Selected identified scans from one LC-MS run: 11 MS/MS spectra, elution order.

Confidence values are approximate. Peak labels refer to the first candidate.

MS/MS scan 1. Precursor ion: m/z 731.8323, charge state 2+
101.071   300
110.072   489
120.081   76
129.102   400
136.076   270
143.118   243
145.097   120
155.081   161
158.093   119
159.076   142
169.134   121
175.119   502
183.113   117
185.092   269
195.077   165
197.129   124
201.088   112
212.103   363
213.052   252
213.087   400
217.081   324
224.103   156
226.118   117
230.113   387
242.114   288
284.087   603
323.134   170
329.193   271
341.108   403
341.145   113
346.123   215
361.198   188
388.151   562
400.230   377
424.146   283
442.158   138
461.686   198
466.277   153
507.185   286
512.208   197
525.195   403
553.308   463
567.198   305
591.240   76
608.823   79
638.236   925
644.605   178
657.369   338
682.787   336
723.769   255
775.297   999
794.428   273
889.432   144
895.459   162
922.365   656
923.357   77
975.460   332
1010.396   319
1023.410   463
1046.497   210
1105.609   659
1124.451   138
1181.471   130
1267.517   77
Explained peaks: {"y1 +R": 175.119, "y2 +W": 361.198, "y8": 975.460, "y9 +A": 1046.497, "b2 +TD": 217.081, "b3 +E": 346.123, "y1-NH3": 158.093, "Q immonium": 101.071}
Sequence: TDEAASAQQAEWR, 90%
Cleavages seen: 6 of 12

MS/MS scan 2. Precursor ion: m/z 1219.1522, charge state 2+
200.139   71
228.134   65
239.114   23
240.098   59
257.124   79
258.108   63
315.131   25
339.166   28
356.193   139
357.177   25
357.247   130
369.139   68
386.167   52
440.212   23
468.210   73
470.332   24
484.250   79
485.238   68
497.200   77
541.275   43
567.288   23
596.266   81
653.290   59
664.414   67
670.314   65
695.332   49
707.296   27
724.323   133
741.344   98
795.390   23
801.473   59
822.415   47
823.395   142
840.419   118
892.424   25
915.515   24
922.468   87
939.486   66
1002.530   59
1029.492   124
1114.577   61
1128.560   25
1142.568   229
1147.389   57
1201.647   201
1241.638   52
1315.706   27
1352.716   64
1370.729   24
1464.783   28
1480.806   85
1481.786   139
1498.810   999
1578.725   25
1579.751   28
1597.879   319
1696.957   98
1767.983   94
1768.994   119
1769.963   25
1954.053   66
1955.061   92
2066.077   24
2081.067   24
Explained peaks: {"y3 +PIK": 357.247, "y4 +L": 470.332, "y6 +GH": 664.414, "y7 +H": 801.473, "y8 +N": 915.515, "y11 +AQS": 1201.647, "y14 +PTV": 1498.810, "y15 +V": 1597.879, "y16 +V": 1696.957, "y17 +A": 1767.983, "y19 +GE": 1954.053, "b2 +NL": 228.134, "b3 +Q": 356.193, "b4 +Q": 484.250, "b5 +G": 541.275, "b6 +E": 670.314, "b7 +A": 741.344, "b8 +V": 840.419, "b9 +V": 939.486, "b20": 2081.067, "y14-H2O": 1480.806, "y14-NH3": 1481.786, "b3-NH3": 339.166, "b6-NH3": 653.290, "b7-NH3": 724.323, "b8-H2O": 822.415, "b8-NH3": 823.395, "b9-NH3": 922.468, "a2": 200.139, "internal GEA-H2O": 240.098, "internal QQ": 257.124, "internal GEA": 258.108, "internal QGE": 315.131, "internal GEAV": 357.177, "internal QGEA": 386.167, "y17 M+1": 1768.994, "y19 M+1": 1955.061}
Sequence: NLQQGEAVVPTVAQSNHGHLPIK, 99%
Cleavages seen: 14 of 22

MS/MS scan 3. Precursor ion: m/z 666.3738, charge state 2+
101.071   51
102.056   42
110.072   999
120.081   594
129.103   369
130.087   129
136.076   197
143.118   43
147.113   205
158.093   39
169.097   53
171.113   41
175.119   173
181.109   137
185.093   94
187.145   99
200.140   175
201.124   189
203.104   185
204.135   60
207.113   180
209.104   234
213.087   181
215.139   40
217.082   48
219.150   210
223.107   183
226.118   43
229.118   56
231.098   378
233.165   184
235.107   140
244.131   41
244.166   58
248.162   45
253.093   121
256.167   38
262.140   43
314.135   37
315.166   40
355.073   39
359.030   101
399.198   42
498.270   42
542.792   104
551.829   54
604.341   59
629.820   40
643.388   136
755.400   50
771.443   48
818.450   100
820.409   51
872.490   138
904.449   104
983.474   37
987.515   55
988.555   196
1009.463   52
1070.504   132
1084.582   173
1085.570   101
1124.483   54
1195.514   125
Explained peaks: {"y1 +K": 147.113, "y2 +T": 248.162, "y7": 818.450, "y9 +GL": 988.555, "b2 +TE": 231.098, "b10": 1084.582, "b10++": 542.792, "y1-H2O": 129.103, "y1-NH3": 130.087, "b2-H2O": 213.087, "a2": 203.104, "E immonium": 102.056}
Sequence: TELGLDKLDVTK, 90%
Cleavages seen: 5 of 11

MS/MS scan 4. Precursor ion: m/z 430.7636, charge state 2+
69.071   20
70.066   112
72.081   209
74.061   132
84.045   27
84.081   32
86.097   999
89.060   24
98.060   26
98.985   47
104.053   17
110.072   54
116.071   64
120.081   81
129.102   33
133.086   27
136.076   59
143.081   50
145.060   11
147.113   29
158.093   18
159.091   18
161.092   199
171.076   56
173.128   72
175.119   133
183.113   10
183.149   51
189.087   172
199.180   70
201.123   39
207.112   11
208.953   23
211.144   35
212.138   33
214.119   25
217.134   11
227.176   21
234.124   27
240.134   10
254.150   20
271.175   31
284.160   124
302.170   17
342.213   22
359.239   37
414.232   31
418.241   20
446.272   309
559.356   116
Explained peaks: {"y1 +R": 175.119, "y3 +AI": 359.239, "y4 +S": 446.272, "y5 +L": 559.356, "b2 +TS": 189.087, "b3 +I": 302.170, "y1-NH3": 158.093, "y2-NH3": 271.175, "y3-NH3": 342.213, "b2-H2O": 171.076, "b3-H2O": 284.160, "a1": 74.061, "a2": 161.092, "internal SI-CO": 173.128, "internal SI-H2O": 183.113, "internal IL-CO": 199.180, "internal SI": 201.123, "internal IL": 227.176, "L/I immonium": 86.097}
Sequence: TSILSAIR, 99%
Cleavages seen: 5 of 7

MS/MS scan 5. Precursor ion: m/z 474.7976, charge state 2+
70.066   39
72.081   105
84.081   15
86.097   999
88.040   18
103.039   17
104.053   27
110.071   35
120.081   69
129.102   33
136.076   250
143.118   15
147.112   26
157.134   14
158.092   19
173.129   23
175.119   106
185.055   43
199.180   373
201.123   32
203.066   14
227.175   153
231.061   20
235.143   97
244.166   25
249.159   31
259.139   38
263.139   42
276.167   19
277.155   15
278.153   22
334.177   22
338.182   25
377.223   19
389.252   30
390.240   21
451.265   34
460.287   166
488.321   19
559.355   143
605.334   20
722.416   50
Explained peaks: {"y1 +R": 175.119, "y2 +T": 276.167, "y3 +L": 389.252, "y4 +A": 460.287, "y5 +V": 559.355, "y6 +Y": 722.416, "b2 +LL": 227.175, "b3 +Y": 390.240, "y1-NH3": 158.092, "y2-NH3": 259.139, "a2": 199.180, "internal YV-CO": 235.143, "internal LY-CO": 249.159, "internal YV": 263.139, "internal LY": 277.155, "internal YVA": 334.177, "V immonium": 72.081, "L/I immonium": 86.097, "Y immonium": 136.076}
Sequence: LLYVALTR, 98%
Cleavages seen: 6 of 7

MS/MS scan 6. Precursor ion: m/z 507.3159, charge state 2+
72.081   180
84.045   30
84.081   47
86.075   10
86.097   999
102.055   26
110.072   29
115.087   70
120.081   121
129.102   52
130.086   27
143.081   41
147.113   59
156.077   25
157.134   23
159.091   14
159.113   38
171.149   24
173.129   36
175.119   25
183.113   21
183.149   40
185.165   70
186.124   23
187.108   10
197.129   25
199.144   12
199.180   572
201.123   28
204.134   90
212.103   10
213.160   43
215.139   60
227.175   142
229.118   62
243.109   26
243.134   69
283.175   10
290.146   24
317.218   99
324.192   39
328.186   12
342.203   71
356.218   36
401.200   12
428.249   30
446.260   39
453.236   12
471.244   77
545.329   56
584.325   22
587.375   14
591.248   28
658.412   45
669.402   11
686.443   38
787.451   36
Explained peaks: {"y1 +K": 147.113, "y5": 545.329, "y6 +L": 658.412, "y7 +E": 787.451, "b2 +IL": 227.175, "b3 +E": 356.218, "b5 +LD": 584.325, "y1-H2O": 129.102, "y1-NH3": 130.086, "a2": 199.180, "internal LD-CO": 201.123, "internal LE-CO": 215.139, "internal LD": 229.118, "internal LE": 243.134, "internal LELD": 471.244, "E-H2O immonium": 84.045, "K-NH3 immonium": 84.081, "L/I immonium": 86.097, "E immonium": 102.055}
Sequence: ILELDGLLK, 95%
Cleavages seen: 5 of 8

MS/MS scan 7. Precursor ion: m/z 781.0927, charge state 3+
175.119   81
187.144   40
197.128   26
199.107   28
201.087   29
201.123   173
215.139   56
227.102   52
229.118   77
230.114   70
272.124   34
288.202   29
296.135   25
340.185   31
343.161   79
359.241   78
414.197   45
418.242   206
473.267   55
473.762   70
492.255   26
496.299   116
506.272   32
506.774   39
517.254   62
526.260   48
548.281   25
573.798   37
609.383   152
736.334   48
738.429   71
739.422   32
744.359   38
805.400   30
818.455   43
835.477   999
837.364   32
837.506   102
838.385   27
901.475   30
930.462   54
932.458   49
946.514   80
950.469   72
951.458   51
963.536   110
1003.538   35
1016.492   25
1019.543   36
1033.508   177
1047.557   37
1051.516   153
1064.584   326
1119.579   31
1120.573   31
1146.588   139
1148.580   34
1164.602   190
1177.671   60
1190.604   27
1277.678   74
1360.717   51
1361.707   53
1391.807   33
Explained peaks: {"y1 +R": 175.119, "y2 +I": 288.202, "y3 +A": 359.241, "y4 +H": 496.299, "y5 +L": 609.383, "y6 +E": 738.429, "y7 +P": 835.477, "y7++": 418.242, "y8 +Q": 963.536, "y9 +T": 1064.584, "y10 +I": 1177.671, "y12 +TL": 1391.807, "b2 +DL": 229.118, "b3 +N": 343.161, "b4 +A": 414.197, "b7 +QGH": 736.334, "b9 +TI": 950.469, "b10 +T": 1051.516, "b10++": 526.260, "b11 +L": 1164.602, "b12 +I": 1277.678, "y7-NH3": 818.455, "y8-NH3": 946.514, "y8-H2O++": 473.267, "y8-NH3++": 473.762, "y9-NH3": 1047.557, "b9-H2O": 932.458, "b10-H2O": 1033.508, "b10-H2O++": 517.254, "b11-H2O": 1146.588, "b11-H2O++": 573.798, "b13-H2O": 1360.717, "b13-NH3": 1361.707, "a2": 201.123, "internal TI-CO": 187.144, "internal TI-H2O": 197.128, "internal PE-CO": 199.107, "internal TI": 215.139, "internal PE": 227.102, "internal TQ": 230.114, "internal GHT": 296.135, "internal PEL": 340.185, "internal PELHA": 548.281}
Sequence: DLNAQGHTITLITQPELHAIR, 99%
Cleavages seen: 16 of 20

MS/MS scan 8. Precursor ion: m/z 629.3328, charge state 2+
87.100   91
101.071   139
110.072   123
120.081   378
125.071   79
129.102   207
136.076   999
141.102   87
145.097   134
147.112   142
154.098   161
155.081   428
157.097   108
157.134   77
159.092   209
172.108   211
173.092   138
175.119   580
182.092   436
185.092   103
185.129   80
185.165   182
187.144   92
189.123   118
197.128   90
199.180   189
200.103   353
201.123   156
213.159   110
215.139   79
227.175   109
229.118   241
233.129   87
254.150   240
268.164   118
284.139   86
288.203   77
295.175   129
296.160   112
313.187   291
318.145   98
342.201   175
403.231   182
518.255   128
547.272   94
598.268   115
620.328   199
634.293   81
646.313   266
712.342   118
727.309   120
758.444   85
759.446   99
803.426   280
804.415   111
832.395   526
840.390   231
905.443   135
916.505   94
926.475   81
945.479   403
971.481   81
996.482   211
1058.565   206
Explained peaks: {"y1 +R": 175.119, "y3 +LD": 403.231, "y4 +D": 518.255, "y5 +Q": 646.313, "y6 +W": 832.395, "y7 +L": 945.479, "y8 +I": 1058.565, "b2 +QA": 200.103, "b3 +I": 313.187, "b2-H2O": 182.092, "b3-H2O": 295.175, "b3-NH3": 296.160, "a1": 101.071, "a2": 172.108, "precursor-H2O++": 620.328, "W immonium": 159.092}
Sequence: QAILWQDLDR, 99%
Cleavages seen: 7 of 9

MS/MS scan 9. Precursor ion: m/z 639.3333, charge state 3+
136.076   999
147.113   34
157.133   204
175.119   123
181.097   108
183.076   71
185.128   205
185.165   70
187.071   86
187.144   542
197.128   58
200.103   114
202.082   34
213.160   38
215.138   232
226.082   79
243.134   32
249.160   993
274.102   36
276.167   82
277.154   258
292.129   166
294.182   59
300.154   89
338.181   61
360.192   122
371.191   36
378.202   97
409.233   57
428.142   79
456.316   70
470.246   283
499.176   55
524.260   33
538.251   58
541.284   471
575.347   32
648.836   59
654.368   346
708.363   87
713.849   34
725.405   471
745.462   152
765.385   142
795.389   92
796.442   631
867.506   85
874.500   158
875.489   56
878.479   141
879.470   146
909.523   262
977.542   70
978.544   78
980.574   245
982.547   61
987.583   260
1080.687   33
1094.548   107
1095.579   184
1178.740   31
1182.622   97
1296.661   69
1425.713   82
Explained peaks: {"y1 +R": 175.119, "y2 +T": 276.167, "y4 +GH": 470.246, "y5 +A": 541.284, "y6 +L": 654.368, "y7 +A": 725.405, "y8 +A": 796.442, "y9 +L": 909.523, "y11 +DA": 1095.579, "y12 +S": 1182.622, "y13 +N": 1296.661, "y13++": 648.836, "y14 +E": 1425.713, "b2 +YI": 277.154, "b3 +T": 378.202, "y5-NH3": 524.260, "b3-H2O": 360.192, "a2": 249.160, "internal AL-CO": 157.133, "internal AL": 185.128, "internal DA": 187.071, "internal IT-CO": 187.144, "internal IT-H2O": 197.128, "internal NS": 202.082, "internal IT": 215.138, "internal IE": 243.134, "internal SDA": 274.102, "internal DAL": 300.154, "internal DALA": 371.191, "Y immonium": 136.076}
Sequence: YITIENSDALAALAGHTR, 99%
Cleavages seen: 14 of 17

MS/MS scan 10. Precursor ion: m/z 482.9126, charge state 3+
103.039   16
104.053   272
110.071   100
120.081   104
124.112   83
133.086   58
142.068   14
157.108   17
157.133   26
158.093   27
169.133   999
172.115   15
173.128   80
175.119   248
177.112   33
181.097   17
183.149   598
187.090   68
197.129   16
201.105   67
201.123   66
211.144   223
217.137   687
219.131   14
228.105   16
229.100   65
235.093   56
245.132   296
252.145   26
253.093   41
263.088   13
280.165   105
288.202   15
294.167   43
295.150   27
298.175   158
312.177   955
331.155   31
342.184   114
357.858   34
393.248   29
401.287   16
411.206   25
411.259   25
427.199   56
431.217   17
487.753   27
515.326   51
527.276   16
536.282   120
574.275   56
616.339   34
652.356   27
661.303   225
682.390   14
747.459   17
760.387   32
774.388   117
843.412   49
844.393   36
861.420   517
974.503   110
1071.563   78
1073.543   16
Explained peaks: {"y1 +R": 175.119, "y2 +H": 312.177, "y4 +FD": 574.275, "y5 +S": 661.303, "y5++": 331.155, "y6 +L": 774.388, "y7 +S": 861.420, "y7++": 431.217, "y8 +I": 974.503, "y8++": 487.753, "y9 +P": 1071.563, "y9++": 536.282, "y9+++": 357.858, "b2 +LM": 245.132, "y1-H2O": 157.108, "y1-NH3": 158.093, "y2-H2O": 294.167, "y2-NH3": 295.150, "y7-H2O": 843.412, "y7-NH3": 844.393, "y9-H2O++": 527.276, "a2": 217.137, "internal IS-CO": 173.128, "internal PI-CO": 183.149, "internal MP-CO": 201.105, "internal IS": 201.123, "internal PI": 211.144, "internal MP": 229.100, "internal MM-CO": 235.093, "internal DH": 253.093, "internal MM": 263.088, "internal PIS-H2O": 280.165, "internal PIS": 298.175, "internal MPI": 342.184, "internal PISL": 411.259, "M immonium": 104.053, "H immonium": 110.071, "F immonium": 120.081}
Sequence: LMMPISLSFDHR, 99%
Cleavages seen: 9 of 11

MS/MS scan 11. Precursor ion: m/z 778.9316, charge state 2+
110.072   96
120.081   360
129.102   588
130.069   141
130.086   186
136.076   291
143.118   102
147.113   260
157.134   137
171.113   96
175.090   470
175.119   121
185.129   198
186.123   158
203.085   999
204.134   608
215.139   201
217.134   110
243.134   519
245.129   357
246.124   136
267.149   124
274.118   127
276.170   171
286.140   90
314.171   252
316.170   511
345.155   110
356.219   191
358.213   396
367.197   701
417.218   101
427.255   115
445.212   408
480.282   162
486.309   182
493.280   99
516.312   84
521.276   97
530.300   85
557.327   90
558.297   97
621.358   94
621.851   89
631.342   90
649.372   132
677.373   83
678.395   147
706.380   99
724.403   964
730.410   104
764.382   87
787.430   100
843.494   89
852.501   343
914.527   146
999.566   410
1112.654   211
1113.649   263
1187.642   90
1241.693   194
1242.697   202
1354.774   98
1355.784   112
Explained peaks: {"y1 +K": 147.113, "y2 +G": 204.134, "y3 +Y": 367.197, "y4 +I": 480.282, "y6 +PF": 724.403, "y7 +K": 852.501, "y8 +F": 999.566, "y9 +L": 1112.654, "y10 +E": 1241.693, "y11 +L": 1354.774, "b2 +MA": 203.085, "b3 +L": 316.170, "b4 +E": 445.212, "b5 +L": 558.297, "b11++": 677.373, "y1-H2O": 129.102, "y1-NH3": 130.086, "y2-H2O": 186.123, "a2": 175.090, "a4": 417.218, "a5": 530.300, "internal AL-CO": 157.134, "internal AL": 185.129, "internal LE-CO": 215.139, "internal PF-CO": 217.134, "internal LE": 243.134, "internal PF": 245.129, "internal FK": 276.170, "internal ALE": 314.171, "internal LEL": 356.219, "internal PFI": 358.213, "internal ALEL": 427.255, "internal LFKP": 486.309, "internal PFIY": 521.276, "F immonium": 120.081, "Y immonium": 136.076, "y9 M+1": 1113.649, "y10 M+1": 1242.697, "y11 M+1": 1355.784}
Sequence: MALELFKPFIYGK, 99%
Cleavages seen: 10 of 12

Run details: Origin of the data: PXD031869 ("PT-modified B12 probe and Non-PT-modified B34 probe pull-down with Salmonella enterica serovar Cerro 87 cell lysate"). Sample species: Salmonella enterica subsp. enterica serovar Cerro. The sample: strain: Cerro 87; material: cell lysate pull-down; medium: LB; treatment: PT-modified DNA probe B12 pull-down. The proteins underwent trypsin digestion. MS/MS acquired on Q Exactive.